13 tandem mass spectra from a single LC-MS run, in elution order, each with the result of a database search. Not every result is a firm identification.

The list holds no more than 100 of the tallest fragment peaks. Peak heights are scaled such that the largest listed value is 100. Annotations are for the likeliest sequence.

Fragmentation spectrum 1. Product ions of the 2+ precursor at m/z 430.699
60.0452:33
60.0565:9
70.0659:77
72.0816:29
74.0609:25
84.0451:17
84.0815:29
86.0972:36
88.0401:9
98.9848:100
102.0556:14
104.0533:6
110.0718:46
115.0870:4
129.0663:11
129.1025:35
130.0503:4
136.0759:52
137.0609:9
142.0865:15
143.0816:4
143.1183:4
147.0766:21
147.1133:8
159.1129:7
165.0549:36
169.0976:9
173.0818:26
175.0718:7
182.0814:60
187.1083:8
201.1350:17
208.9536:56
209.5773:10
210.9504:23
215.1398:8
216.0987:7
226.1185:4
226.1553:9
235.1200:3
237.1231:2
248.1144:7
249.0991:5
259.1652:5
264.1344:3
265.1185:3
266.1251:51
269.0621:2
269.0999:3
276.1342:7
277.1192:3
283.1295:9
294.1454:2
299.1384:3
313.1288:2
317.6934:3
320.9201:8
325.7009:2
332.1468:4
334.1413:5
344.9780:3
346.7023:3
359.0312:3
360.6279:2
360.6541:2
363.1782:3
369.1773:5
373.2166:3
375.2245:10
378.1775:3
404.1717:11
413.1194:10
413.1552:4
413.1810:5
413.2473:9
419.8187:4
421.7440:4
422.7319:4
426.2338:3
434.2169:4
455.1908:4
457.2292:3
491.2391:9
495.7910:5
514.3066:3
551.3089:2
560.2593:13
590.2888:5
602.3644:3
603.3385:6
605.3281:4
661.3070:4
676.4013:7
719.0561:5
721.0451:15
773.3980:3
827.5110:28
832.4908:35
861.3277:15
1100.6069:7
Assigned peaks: 70.0659: P immonium | 182.0814: y1 | 136.0759: Y immonium | 266.1251: b3 | 110.0718: H immonium | 60.0452: S immonium | 74.0609: T immonium | 560.2593: b7-H2O | 129.0663: b2 | 283.1295: y2 | 491.2391: b6 | 216.0987: AGS internal | 248.1144: b3-H2O | 661.3070: b8-H2O | 226.1185: PAG internal | 434.2169: b5 | 363.1782: b4 | 265.1185: y2-H2O
Hits:
#1 AGHPAGSTY (confidence 0.99)

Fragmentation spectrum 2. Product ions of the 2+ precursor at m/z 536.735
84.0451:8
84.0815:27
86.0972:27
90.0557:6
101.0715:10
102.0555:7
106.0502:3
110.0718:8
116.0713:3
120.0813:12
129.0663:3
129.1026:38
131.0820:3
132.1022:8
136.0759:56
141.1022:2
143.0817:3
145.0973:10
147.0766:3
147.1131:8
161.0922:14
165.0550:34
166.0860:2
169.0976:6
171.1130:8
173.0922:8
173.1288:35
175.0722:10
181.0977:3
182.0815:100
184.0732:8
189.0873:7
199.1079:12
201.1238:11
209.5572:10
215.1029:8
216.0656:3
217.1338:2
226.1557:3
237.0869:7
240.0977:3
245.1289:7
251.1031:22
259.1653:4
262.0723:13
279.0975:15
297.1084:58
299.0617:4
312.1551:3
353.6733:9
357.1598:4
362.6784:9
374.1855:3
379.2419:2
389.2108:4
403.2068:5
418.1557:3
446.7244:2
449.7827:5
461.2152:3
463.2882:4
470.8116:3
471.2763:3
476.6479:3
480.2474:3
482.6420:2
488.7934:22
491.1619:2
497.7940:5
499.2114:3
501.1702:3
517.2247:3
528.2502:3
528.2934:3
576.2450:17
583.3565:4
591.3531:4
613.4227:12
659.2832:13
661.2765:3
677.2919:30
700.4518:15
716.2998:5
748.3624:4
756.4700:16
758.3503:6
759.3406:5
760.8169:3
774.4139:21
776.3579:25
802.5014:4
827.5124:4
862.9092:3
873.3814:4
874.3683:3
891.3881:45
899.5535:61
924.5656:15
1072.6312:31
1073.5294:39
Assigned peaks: 182.0815: y1 | 297.1084: y2 | 136.0759: Y immonium | 891.3881: b8 | 677.2919: b6 | 84.0815: K-NH3 immonium | 776.3579: b7 | 576.2450: b5 | 279.0975: y2-H2O | 659.2832: b6-H2O | 758.3503: b7-H2O | 759.3406: b7-NH3 | 357.1598: b3-NH3 | 873.3814: b8-H2O | 748.3624: a7 | 874.3683: b8-NH3 | 374.1855: b3 | 418.1557: NSDT internal | 461.2152: b4
Hits:
#1 KMNSDTVDY (confidence 0.99)

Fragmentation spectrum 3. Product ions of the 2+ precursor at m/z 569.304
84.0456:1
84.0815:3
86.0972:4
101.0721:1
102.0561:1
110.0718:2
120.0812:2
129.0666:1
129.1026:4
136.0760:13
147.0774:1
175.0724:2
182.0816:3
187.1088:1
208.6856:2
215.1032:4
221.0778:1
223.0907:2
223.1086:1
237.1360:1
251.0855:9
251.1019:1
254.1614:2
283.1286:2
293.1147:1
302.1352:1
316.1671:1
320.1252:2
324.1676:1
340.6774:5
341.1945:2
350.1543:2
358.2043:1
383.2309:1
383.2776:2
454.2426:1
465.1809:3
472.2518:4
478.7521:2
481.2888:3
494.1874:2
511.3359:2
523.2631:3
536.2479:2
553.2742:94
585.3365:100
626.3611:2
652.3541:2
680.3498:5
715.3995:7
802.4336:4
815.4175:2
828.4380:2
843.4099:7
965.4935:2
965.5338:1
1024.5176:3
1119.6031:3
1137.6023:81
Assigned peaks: 585.3365: y5 | 553.2742: b5 | 1137.6023: p | 86.0972: L/I immonium | 254.1614: PR internal | 536.2479: b5-NH3 | 341.1945: b3 | 102.0561: E immonium | 84.0456: E-H2O immonium | 454.2426: PREA internal | 324.1676: b3-NH3
Hits:
#1 SPRPDPREAL (confidence 0.60)

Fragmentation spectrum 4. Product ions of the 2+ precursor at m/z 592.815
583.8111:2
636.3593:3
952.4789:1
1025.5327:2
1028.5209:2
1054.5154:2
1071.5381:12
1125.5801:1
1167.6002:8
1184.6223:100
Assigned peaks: 1184.6223: p | 636.3593: b5 | 1028.5209: y9 | 583.8111: p-H2O²⁺ | 952.4789: b8
Hits:
#1 RPRPEGMQTL (confidence 0.90)

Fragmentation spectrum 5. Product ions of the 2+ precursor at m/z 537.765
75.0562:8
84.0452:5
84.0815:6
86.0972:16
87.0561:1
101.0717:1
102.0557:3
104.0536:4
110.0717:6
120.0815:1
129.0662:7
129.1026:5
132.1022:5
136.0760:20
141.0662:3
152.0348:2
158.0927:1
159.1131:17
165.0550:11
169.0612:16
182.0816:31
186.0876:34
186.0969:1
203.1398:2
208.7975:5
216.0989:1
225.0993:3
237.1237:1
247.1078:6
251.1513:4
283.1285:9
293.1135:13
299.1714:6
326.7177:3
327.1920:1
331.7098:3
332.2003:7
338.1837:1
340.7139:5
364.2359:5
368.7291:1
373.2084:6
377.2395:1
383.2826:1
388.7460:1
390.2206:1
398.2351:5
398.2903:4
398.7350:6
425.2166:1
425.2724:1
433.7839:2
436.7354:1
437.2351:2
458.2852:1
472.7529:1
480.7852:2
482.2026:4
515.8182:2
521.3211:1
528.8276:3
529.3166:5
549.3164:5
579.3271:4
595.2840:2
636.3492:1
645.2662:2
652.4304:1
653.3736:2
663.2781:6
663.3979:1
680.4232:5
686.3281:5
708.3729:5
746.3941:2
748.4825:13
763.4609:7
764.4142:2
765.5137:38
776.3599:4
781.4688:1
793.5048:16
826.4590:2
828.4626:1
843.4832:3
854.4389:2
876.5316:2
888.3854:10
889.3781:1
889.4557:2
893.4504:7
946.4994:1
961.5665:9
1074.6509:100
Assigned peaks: 186.0876: b2 | 182.0816: y1 | 136.0760: Y immonium | 86.0972: L/I immonium | 169.0612: b2-NH3 | 293.1135: y2-H2O | 893.4504: b8 | 110.0717: H immonium | 299.1714: b3 | 663.2781: y5 | 84.0452: E-H2O immonium | 364.2359: ILH internal | 549.3164: b5 | 482.2026: HSQE internal | 776.3599: y6 | 102.0557: E immonium | 746.3941: b7-H2O | 645.2662: y5-H2O | 764.4142: b7 | 636.3492: b6 | 338.1837: LHS internal | 101.0717: Q immonium | 158.0927: a2 | 521.3211: a5
Hits:
#1 GQILHSQEY (confidence 0.99)

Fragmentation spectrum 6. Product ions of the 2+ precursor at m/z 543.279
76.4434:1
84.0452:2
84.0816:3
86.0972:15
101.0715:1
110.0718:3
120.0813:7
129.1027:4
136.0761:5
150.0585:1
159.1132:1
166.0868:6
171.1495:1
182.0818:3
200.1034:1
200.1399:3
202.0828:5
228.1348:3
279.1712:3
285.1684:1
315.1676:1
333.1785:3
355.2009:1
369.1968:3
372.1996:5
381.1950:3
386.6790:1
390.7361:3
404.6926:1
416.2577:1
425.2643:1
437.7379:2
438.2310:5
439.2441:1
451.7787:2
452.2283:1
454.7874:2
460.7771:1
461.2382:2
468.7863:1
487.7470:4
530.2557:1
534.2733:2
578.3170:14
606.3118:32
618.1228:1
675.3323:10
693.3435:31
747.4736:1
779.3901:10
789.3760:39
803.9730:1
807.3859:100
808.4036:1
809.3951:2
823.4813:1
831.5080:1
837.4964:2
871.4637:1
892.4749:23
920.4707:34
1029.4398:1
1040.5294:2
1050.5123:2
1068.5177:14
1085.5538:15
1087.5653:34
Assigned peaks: 807.3859: b7 | 789.3760: b7-H2O | 920.4707: b8 | 606.3118: b5 | 693.3435: b6 | 892.4749: a8 | 1085.5538: p | 86.0972: L/I immonium | 578.3170: a5 | 779.3901: a7 | 675.3323: b6-H2O | 120.0813: F immonium | 166.0868: y1 | 202.0828: SN internal | 372.1996: b3 | 279.1712: y2 | 200.1399: NL-CO internal | 228.1348: NL internal | 110.0718: H immonium | 84.0452: Q-NH3 immonium | 534.2733: p-H2O²⁺ | 315.1676: SNL internal | 452.2283: b4-NH3 | 101.0715: Q immonium | 285.1684: b2
Hits:
#1 RQSPHSNLF (confidence 0.99)

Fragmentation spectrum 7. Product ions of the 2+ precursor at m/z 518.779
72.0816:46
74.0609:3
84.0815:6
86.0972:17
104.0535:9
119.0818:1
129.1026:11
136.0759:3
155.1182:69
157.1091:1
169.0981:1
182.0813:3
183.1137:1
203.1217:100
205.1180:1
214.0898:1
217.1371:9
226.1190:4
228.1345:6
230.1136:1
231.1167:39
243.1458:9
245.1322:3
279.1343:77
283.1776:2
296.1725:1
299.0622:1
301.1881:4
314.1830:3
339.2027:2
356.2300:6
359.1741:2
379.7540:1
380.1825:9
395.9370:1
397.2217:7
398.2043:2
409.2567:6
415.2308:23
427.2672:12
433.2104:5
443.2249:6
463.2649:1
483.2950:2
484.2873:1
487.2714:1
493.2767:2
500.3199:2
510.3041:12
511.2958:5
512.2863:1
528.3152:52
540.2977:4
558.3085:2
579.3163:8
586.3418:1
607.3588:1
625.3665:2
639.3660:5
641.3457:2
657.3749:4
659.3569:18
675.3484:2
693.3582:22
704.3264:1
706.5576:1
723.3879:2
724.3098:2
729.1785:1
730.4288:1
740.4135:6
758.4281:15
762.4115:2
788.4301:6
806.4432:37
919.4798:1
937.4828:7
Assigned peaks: 203.1217: a2 | 279.1343: y2 | 72.0816: V immonium | 231.1167: b2 | 806.4432: y7 | 415.2308: NKAT internal | 693.3582: y6 | 86.0972: L/I immonium | 758.4281: b7 | 427.2672: INKA internal | 243.1458: NK internal | 380.1825: y3 | 104.0535: M immonium | 217.1371: MI-CO internal | 579.3163: y5 | 937.4828: y8 | 788.4301: y7-H2O | 228.1345: IN internal | 84.0815: K-NH3 immonium | 740.4135: b7-H2O | 356.2300: INK internal | 433.2104: y4-H2O | 639.3660: b6-H2O | 657.3749: b6 | 301.1881: KAT internal | 314.1830: NKA internal | 245.1322: MI internal | 74.0609: T immonium | 182.0813: y1 | 136.0759: Y immonium | 675.3484: y6-H2O | 283.1776: KAT-H2O internal | 359.1741: MIN internal | 919.4798: y8-H2O | 586.3418: b5 | 487.2714: MINK internal | 730.4288: a7
Hits:
#1 VMINKATPY (confidence 0.99)

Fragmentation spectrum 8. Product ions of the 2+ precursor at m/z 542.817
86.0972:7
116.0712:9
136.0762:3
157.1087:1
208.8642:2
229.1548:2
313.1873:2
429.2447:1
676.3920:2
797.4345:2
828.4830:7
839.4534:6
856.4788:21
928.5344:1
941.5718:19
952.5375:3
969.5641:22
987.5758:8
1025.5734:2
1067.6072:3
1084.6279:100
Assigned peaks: 1084.6279: p | 969.5641: b8 | 856.4788: b7 | 941.5718: a8 | 116.0712: y1 | 828.4830: a7 | 86.0972: L/I immonium | 839.4534: b7-NH3 | 952.5375: b8-NH3 | 136.0762: Y immonium | 676.3920: b6-NH3 | 229.1548: y2 | 928.5344: y8
Hits:
#1 RPRPSVYIP (confidence 0.90)

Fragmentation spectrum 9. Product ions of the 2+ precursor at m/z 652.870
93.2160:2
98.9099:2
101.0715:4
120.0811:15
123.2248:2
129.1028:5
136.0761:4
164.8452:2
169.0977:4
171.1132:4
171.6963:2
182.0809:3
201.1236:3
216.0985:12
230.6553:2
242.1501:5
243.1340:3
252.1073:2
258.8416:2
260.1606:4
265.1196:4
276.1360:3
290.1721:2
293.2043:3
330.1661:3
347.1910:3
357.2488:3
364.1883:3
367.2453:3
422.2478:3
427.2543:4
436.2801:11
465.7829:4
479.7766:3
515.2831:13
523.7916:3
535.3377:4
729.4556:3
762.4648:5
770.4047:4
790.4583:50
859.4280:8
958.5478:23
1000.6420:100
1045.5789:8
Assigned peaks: 790.4583: b8 | 958.5478: b10 | 515.2831: y5 | 1045.5789: b11 | 762.4648: a8 | 242.1501: y2-H2O | 535.3377: b5 | 770.4047: y8 | 101.0715: Q immonium | 260.1606: y2 | 330.1661: y3-NH3 | 243.1340: y2-NH3 | 347.1910: y3 | 367.2453: b3 | 479.7766: b10²⁺ | 422.2478: PRPA internal
Hits:
#1 LPRPAPGTPASQL (confidence 0.90)

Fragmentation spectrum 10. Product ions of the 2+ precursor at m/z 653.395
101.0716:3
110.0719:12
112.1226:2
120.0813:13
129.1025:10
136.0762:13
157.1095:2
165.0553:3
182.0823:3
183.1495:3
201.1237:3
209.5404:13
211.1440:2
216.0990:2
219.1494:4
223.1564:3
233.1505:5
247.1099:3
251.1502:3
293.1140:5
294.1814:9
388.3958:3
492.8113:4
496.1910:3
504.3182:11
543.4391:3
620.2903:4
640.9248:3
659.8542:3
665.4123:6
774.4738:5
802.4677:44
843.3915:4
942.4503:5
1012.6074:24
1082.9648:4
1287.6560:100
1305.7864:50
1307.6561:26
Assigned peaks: 1305.7864: p | 802.4677: b7 | 1012.6074: b9 | 120.0813: F immonium | 110.0719: H immonium | 504.3182: y4 | 129.1025: y1-H2O | 294.1814: y2 | 665.4123: b6 | 774.4738: a7 | 101.0716: Q immonium
Hits:
#1 RQLPAVHPIFK (confidence 0.90)

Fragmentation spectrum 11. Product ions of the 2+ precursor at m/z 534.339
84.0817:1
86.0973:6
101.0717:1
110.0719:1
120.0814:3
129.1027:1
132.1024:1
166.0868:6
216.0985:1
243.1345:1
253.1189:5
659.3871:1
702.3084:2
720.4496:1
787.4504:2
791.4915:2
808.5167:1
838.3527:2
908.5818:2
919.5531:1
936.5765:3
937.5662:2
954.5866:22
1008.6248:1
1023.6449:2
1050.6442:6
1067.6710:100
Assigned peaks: nothing assigned
Hits: not identified

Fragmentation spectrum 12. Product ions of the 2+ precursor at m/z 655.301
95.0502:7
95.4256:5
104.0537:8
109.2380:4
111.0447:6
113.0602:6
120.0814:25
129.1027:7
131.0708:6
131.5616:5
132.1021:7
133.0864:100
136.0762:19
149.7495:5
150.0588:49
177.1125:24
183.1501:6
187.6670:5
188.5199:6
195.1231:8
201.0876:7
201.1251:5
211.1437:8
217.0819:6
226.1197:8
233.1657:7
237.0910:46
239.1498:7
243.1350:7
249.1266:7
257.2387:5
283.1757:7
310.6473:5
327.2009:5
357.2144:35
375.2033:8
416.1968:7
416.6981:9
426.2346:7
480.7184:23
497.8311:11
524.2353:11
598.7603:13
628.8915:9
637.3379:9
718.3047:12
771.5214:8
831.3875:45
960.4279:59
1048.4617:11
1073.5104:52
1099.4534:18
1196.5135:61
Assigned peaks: 1196.5135: y10 | 1073.5104: b9 | 150.0588: y1 | 237.0910: y2 | 831.3875: b7 | 1099.4534: y9 | 598.7603: y10²⁺ | 718.3047: PMDRSM internal | 104.0537: M immonium | 211.1437: b2 | 416.1968: b7²⁺ | 183.1501: a2
Hits:
#1 IPMDRSMLESM (confidence 0.60)
#2 IPMDRSMELSM (confidence 0.40)

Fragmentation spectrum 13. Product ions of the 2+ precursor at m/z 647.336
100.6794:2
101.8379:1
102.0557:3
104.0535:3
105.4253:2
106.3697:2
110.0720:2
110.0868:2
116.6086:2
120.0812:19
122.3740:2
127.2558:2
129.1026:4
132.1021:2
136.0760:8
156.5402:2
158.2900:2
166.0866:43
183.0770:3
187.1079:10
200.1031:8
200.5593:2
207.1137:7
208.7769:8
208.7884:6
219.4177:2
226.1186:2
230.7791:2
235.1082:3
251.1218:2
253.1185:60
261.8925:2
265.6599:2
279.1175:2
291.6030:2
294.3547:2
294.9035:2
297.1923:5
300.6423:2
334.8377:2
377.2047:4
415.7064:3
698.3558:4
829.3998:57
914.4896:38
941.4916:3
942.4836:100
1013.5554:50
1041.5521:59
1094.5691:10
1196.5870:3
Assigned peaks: 942.4836: b8 | 253.1185: y2 | 1041.5521: b9 | 829.3998: b7 | 1013.5554: a9 | 166.0866: y1 | 914.4896: a8 | 120.0812: F immonium | 1094.5691: y9 | 187.1079: VS internal | 200.1031: b2 | 698.3558: b6 | 183.0770: b2-NH3 | 104.0535: M immonium | 235.1082: y2-H2O
Hits:
#1 AQLNRDMIVSF (confidence 0.98)

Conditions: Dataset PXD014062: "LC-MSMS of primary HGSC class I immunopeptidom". Sample species: Homo sapiens. Survey of the MHC class I immunopeptidome of primary high-grade serous ovarian cancer tumors to find tumor-specific antigens, including those from non-exonic and aberrantly expressed sequences. Each tumor was analysed separately, with some tumors injected twice; there are no treatment or control groups. Experimental condition: material: ovarian tumor tissue; clinical group: high-grade serous ovarian carcinoma; extract: MHC class I immunoprecipitated peptides (W6/32). The peptides under study were measured in the absence of a protease digestion step. Instrument | Q Exactive HF.